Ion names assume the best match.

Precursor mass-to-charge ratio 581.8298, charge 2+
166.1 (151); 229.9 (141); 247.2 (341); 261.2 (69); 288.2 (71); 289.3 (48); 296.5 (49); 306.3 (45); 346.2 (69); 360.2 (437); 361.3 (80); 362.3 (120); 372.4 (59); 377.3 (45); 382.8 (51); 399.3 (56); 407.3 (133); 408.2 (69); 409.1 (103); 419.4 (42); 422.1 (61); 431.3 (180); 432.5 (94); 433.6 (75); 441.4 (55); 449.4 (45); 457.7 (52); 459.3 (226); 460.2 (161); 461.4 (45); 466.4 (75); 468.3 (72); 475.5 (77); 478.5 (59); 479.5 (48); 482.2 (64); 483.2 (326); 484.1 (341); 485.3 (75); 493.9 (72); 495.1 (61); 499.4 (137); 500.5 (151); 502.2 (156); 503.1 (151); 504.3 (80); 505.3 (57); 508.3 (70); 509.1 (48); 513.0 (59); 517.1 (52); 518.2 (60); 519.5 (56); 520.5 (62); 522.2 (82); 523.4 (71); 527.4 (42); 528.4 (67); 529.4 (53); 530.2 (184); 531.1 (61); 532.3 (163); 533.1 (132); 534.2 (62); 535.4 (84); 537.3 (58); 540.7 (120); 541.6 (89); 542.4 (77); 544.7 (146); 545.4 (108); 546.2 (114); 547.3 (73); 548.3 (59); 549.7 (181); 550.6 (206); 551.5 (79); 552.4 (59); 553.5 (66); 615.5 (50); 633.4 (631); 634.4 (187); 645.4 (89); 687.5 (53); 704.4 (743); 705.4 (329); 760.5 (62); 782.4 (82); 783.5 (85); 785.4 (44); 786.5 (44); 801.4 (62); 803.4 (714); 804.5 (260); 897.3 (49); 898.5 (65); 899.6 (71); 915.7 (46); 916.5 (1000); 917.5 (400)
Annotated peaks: [(261.2, "y2 +NK"), (362.3, "y3 +T"), (633.4, "y6 +GTL"), (704.4, "y7 +A"), (803.4, "y8 +V"), (916.5, "y9 +I"), (532.3, "y10^2 +M[+15.9949]"), (247.2, "b2 +VM[+15.9949]"), (360.2, "b3 +I"), (459.3, "b4 +V"), (530.2, "b5 +A"), (801.4, "b8 +GTL"), (783.5, "b8-H2O"), (431.3, "a4"), (361.3, "b3 M+1"), (531.1, "b5 M+1"), (634.4, "y6 M+1"), (705.4, "y7 M+1"), (804.5, "y8 M+1"), (917.5, "y9 M+1")]
Top candidate: VM[+15.9949]IVAGTLTNK - near certain, 99%
Modifications: oxidation on M2
Calculated monoisotopic mass: 1161.6427 Da
Error: +2.0 ppm
Intensity explained: 48%
Bond coverage: 7 of 10
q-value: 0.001
Protein's organism: Mus musculus
Order not fixed by the main ion series: G6-L8, N10-K11

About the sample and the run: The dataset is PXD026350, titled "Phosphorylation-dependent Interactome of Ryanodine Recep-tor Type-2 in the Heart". Source organism: Mus musculus. Recorded for this sample: material: heart ventricle lysate; treatment: IgG isotype control antibody. Protease used: trypsin. Spectra from LTQ Orbitrap Discovery, fragmentation method CID. MS2 resolution: low (0.5 m/z tolerance).